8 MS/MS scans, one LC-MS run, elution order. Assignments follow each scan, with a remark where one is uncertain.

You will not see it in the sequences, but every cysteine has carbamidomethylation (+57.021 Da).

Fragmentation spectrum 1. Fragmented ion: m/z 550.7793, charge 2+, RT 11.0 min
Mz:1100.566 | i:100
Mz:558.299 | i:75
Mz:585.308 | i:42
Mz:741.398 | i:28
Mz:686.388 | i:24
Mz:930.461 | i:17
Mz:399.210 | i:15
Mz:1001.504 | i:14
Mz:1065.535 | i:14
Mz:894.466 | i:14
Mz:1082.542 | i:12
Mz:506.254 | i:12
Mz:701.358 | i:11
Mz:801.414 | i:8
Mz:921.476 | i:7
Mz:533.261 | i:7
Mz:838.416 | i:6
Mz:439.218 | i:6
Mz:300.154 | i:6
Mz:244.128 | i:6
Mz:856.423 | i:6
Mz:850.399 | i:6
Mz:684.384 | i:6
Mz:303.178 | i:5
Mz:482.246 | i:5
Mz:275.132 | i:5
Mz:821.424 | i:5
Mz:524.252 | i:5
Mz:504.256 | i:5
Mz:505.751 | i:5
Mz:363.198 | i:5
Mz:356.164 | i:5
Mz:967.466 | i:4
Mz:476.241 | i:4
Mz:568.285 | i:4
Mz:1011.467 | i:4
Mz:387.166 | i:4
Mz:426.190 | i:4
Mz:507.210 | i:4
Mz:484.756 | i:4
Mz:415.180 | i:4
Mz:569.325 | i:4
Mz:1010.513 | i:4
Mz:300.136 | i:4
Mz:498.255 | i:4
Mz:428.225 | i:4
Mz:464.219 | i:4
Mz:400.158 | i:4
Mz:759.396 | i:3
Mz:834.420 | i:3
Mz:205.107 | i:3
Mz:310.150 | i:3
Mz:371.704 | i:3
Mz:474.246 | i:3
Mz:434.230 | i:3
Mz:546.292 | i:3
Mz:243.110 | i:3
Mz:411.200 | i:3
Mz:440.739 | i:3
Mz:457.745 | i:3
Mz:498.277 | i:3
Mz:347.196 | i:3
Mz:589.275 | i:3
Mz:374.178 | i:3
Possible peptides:
* VAEDIQ[Deamidated]ATPR (very low, 30%)
Fragment annotation:
1100.566 parent
686.388 y6
930.461 y8
1001.504 y9
801.414 y7
300.154 b3
415.180 b4

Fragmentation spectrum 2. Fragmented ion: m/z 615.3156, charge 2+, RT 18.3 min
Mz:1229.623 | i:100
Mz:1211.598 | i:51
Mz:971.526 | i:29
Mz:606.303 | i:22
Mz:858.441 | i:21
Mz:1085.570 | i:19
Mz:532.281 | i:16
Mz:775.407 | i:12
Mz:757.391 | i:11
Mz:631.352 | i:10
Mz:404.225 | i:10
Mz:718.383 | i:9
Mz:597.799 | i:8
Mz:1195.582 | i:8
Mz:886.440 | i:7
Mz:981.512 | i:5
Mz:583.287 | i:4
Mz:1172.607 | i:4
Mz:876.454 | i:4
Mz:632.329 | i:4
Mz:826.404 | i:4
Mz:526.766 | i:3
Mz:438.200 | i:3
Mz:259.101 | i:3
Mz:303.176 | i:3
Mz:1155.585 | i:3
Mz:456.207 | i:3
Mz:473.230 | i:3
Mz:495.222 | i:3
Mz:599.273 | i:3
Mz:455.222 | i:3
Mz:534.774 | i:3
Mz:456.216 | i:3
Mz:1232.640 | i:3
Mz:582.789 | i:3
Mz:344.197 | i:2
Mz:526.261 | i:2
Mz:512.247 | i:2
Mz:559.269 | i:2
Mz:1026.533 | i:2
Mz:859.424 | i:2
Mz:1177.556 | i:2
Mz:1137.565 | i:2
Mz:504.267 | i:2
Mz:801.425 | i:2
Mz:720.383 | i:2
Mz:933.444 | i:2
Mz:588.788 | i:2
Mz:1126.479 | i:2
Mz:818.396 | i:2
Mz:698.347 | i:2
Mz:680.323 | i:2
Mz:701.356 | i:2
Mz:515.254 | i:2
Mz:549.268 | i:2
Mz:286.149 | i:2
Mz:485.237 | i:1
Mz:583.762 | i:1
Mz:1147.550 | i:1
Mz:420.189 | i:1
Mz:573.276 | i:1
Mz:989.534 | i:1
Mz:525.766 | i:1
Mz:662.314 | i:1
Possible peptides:
* GSNLT[Dehydrated]GSVQTQR (moderate, 65%)
Fragment annotation:
1229.623 parent
971.526 y9
606.303 parent-H2O²⁺
858.441 y8
1085.570 y10
532.281 y4
775.407 y7
757.391 y7-H2O
631.352 y5
404.225 y3
718.383 y6
1172.607 y11
826.404 b9
438.200 b5-NH3
259.101 b3
303.176 y2
1155.585 y11-NH3
495.222 b6-NH3
599.273 b7
455.222 b5
534.774 y10-NH3²⁺
512.247 b6
698.347 b8
701.356 y6-NH3
515.254 y4-NH3
286.149 y2-NH3

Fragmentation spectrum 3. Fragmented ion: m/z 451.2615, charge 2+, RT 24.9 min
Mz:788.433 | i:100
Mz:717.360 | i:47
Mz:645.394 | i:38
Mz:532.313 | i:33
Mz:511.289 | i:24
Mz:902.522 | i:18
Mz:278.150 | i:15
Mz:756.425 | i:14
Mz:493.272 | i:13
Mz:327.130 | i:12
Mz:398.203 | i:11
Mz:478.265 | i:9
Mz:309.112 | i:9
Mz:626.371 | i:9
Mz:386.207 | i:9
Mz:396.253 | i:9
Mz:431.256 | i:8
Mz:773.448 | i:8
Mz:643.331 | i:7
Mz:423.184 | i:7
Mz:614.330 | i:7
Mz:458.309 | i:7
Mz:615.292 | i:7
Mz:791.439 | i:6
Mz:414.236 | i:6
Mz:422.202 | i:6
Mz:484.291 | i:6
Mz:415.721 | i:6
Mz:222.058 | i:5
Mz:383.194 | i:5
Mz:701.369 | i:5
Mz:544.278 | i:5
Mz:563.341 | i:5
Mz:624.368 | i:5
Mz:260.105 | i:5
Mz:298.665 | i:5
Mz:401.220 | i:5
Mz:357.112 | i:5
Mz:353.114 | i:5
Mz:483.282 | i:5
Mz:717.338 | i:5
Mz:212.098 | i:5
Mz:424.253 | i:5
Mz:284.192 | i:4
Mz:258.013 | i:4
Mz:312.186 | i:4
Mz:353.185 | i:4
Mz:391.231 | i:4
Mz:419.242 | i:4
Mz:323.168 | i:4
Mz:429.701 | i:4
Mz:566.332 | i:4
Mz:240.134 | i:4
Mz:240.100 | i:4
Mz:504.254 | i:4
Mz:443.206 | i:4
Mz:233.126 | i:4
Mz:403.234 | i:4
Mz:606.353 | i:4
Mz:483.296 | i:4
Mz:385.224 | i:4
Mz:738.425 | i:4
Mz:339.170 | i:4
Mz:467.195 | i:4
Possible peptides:
* IVT[Dehydrated]QSIMK (moderate, 80%)
Fragment annotation:
788.433 y7
511.289 b5
278.150 y2
493.272 b5-H2O
398.203 internal VT[Dehydrated]QS
478.265 y4
386.207 y7-NH3²⁺
624.368 b6
424.253 b4
391.231 y3
606.353 b6-H2O

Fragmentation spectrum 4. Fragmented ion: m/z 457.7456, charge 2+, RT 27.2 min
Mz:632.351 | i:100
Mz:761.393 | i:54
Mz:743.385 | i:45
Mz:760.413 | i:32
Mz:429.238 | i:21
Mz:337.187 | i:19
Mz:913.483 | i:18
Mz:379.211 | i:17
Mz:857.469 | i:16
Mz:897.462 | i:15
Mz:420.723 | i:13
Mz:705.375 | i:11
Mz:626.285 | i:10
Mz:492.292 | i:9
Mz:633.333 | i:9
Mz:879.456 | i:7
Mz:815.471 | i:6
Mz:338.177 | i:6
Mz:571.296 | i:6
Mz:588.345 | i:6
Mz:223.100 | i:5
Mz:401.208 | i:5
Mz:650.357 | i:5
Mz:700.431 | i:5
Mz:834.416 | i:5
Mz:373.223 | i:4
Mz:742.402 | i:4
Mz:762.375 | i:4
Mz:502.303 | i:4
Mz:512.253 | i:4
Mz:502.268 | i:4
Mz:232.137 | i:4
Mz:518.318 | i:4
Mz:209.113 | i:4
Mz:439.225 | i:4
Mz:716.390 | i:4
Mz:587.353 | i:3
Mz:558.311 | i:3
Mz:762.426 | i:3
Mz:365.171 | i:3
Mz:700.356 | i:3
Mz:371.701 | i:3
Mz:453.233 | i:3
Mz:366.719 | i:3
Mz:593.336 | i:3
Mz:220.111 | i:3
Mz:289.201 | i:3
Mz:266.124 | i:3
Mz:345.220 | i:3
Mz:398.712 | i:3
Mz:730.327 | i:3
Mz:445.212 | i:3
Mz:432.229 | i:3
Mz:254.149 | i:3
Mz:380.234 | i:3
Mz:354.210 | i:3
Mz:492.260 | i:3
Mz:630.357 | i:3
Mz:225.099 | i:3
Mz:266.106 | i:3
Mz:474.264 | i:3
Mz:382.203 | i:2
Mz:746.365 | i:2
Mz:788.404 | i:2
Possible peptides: no peptide assigned

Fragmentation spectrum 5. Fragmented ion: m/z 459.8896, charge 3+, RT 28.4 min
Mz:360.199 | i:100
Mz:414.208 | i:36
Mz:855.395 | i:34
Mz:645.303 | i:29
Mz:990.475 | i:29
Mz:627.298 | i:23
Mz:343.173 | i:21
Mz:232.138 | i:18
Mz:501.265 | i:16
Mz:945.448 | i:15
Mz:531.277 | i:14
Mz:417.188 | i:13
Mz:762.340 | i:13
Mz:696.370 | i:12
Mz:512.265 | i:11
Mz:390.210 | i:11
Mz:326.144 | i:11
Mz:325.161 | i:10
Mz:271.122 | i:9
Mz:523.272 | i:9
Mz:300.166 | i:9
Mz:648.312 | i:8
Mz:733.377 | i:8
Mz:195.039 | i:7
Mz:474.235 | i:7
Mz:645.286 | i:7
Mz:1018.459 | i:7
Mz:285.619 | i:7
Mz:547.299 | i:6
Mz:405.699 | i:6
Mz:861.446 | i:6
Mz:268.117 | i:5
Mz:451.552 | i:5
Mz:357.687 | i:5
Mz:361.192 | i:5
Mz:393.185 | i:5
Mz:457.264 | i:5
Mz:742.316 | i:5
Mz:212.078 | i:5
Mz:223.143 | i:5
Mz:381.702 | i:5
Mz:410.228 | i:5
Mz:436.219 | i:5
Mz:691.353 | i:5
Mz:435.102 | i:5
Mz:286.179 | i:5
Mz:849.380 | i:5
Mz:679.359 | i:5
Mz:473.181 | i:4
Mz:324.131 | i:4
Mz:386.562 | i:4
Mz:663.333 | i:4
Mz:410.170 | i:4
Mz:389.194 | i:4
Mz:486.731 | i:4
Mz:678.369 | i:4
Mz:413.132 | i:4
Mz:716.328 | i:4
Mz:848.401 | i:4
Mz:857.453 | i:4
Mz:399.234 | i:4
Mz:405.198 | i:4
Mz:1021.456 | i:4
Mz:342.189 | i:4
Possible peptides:
* MRELDD[Dehydrated]LYQGR (low, 60%)
* MRELD[Dehydrated]DLYQGR (very low, 15%)
* MRE[Dehydrated]LDDLYQGR (very low, 10%)
These differ only in where the modification sits.
Fragment annotation, taking the likeliest candidate:
360.199 y3
855.395 b7
645.303 b5
990.475 a8
627.298 b5-H2O
343.173 y3-NH3
232.138 y2
417.188 b3
512.265 b4-H2O
271.122 b2-NH3
523.272 y4
733.377 y6
1018.459 b8
742.316 b6
389.194 a3
716.328 y6-NH3
848.401 y7
399.234 internal REL
342.189 y3-H2O

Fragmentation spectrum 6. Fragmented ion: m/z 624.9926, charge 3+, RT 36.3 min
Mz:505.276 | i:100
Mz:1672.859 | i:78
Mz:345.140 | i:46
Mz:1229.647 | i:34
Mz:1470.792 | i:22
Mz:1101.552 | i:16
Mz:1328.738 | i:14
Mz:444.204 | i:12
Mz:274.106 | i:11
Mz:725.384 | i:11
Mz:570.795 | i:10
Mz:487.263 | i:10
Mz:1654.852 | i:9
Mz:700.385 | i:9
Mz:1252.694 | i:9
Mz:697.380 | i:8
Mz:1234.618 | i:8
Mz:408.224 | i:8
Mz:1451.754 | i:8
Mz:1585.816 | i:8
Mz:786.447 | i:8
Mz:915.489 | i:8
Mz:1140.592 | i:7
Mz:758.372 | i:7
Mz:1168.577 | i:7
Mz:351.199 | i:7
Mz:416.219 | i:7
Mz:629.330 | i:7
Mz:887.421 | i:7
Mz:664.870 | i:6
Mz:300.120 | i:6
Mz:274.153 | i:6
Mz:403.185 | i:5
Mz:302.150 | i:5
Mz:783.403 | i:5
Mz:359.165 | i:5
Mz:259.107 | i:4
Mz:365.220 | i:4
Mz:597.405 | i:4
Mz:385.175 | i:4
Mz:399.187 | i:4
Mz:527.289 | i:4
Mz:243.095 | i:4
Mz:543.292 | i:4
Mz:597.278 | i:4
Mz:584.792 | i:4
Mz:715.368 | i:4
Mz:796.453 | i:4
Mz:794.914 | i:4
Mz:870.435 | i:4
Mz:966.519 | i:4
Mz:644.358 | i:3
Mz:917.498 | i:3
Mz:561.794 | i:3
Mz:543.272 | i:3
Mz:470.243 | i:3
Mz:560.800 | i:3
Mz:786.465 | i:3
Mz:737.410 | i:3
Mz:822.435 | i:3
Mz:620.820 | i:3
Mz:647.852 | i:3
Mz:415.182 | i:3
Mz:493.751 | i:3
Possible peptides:
* SISDAAVKGEEVS[Dehydrated]IPGFGK (very low, 35%)
* SISDAAVKGEE[Dehydrated]VSIPGFGK (very low, 30%)
* SISDAAVKGE[Dehydrated]EVSIPGFGK (very low, 10%)
These differ only in where the modification sits.
Fragment annotation, taking the likeliest candidate:
505.276 y5
1672.859 y17
345.140 internal SDAA
1229.647 y12
1470.792 y15
1101.552 y11
1328.738 y13
1654.852 y17-H2O
700.385 y14²⁺
408.224 y4
1585.816 y16
786.447 y8
915.489 y9
1168.577 b12-H2O
351.199 y3
664.870 y13²⁺
403.185 b4
302.150 internal PGF
385.175 b4-H2O
584.792 b12-H2O²⁺
415.182 internal GEEV

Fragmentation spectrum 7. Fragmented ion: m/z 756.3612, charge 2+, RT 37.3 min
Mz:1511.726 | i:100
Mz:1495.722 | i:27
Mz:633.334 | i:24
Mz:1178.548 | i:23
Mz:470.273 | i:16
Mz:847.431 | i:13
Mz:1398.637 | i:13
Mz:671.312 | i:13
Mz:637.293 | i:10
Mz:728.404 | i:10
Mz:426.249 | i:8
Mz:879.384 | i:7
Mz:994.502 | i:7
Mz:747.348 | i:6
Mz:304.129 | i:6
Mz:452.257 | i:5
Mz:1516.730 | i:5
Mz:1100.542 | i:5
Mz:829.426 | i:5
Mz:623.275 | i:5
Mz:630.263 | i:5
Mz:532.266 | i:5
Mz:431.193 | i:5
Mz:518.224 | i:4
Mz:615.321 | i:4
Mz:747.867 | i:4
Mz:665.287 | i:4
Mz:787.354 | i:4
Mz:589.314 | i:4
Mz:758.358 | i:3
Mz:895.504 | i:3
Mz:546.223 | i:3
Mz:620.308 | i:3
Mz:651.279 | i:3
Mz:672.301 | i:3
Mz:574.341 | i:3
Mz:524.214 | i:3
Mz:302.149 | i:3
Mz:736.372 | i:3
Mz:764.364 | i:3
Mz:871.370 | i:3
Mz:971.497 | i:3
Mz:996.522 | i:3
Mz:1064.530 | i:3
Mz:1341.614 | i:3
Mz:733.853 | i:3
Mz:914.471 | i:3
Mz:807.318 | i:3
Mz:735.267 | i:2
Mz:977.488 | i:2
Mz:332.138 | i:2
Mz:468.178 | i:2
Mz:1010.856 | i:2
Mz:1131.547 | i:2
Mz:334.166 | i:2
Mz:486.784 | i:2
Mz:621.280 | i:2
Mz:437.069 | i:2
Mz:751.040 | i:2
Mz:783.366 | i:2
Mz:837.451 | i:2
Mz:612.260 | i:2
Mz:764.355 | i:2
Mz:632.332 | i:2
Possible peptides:
* LGYD[Dehydrated]SFVDYPTPR (low, 50%)
* LGYDS[Dehydrated]FVDYPTPR (low, 40%)
These differ only in where the modification sits.
Fragment annotation, taking the likeliest candidate:
1511.726 parent
633.334 y5
1178.548 y10
470.273 y4
847.431 y7
1398.637 y12
671.312 y11²⁺
879.384 b8
994.502 y8
747.348 parent-H2O²⁺
452.257 y4-H2O
829.426 y7-H2O
532.266 y9-H2O²⁺
431.193 b4
518.224 b5
615.321 y5-H2O
665.287 b6
736.372 a7
764.364 b7
1341.614 y11

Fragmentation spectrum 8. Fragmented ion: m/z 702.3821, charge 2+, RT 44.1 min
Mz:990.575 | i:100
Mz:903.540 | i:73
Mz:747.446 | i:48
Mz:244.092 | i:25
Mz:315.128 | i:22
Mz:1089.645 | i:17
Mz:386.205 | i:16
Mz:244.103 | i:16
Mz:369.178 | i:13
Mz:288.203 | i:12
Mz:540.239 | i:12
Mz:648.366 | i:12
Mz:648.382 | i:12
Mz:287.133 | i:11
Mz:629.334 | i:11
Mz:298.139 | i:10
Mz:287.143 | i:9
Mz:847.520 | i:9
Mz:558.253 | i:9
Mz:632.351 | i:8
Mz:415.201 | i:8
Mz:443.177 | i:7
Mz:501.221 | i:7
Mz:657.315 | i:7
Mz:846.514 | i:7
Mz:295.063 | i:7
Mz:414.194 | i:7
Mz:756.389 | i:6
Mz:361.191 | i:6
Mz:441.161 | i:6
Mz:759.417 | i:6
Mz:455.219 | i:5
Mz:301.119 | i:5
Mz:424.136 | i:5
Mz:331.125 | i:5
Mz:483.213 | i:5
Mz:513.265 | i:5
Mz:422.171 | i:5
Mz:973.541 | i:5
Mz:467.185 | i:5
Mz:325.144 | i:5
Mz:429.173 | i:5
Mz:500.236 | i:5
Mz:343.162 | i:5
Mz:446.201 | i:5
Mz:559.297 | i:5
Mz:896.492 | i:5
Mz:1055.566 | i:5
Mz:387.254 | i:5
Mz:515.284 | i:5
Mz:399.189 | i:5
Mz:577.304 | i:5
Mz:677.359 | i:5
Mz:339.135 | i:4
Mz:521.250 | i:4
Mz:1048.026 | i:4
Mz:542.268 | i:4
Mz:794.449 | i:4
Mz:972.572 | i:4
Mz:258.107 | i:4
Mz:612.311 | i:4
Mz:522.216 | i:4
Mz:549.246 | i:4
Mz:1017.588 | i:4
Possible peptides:
* GADAVSGVVNFVLR (very high, 99%)
Fragment annotation:
990.575 y9
903.540 y8
747.446 y6
244.092 b3
315.128 b4
1089.645 y10
386.205 a5
288.203 y2
540.239 b7-H2O
648.382 y5
287.133 a4
558.253 b7
501.221 b6
657.315 b8
846.514 y7
414.194 b5
756.389 b9
483.213 b6-H2O
973.541 y9-NH3
972.572 y9-H2O
258.107 internal ADA

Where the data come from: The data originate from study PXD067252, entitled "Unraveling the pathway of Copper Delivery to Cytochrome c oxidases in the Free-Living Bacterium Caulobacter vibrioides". The origin of the sample is Caulobacter vibrioides NA1000. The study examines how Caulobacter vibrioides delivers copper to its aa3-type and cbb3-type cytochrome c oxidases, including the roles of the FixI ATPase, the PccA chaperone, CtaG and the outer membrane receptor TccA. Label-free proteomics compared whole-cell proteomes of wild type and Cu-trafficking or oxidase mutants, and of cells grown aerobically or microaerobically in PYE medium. Recorded for this sample: strain: NA1000; material: whole cells. Protein cleavage by trypsin. The spectra were recorded on timsTOF Pro.